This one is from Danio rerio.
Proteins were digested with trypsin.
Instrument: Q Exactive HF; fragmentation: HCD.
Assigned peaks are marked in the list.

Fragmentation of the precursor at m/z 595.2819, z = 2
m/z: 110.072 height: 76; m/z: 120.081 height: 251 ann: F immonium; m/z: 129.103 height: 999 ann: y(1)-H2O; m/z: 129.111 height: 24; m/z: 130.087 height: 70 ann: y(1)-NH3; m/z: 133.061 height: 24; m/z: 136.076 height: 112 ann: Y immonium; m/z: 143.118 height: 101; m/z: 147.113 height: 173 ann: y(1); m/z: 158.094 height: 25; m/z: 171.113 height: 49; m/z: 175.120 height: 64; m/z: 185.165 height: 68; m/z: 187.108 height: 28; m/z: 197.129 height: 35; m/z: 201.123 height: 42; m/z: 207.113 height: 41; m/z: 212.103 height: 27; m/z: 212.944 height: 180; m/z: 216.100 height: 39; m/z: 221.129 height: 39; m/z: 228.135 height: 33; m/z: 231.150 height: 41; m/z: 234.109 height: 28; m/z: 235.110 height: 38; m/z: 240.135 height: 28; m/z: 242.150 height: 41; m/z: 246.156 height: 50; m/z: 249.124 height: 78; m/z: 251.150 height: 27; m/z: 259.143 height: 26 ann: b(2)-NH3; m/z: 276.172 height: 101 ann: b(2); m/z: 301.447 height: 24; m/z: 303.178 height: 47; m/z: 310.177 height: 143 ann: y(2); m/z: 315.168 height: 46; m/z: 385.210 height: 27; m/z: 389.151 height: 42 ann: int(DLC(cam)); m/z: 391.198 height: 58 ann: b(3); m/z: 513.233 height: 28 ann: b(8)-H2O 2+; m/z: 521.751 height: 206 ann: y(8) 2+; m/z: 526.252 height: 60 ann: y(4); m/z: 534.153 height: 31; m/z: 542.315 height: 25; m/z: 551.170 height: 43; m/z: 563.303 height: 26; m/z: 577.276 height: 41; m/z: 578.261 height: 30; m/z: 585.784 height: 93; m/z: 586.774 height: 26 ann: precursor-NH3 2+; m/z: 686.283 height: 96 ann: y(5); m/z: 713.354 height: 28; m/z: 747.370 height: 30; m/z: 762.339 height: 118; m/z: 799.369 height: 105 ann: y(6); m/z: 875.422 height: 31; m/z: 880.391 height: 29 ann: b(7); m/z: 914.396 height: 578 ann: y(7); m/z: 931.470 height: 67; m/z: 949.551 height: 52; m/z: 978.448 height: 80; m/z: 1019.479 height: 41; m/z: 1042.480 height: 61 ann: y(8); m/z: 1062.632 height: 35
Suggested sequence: FKDLC(cam)SEYK - 0.99
PTMs: carbamidomethylation on C5
Elemental formula: C53H80N12O17S
Calculated monoisotopic mass: 1188.5485 Da
Mass error: +0.6 ppm
Explained intensity: 60%
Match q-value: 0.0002
Measured neutral mass: 1188.549 Da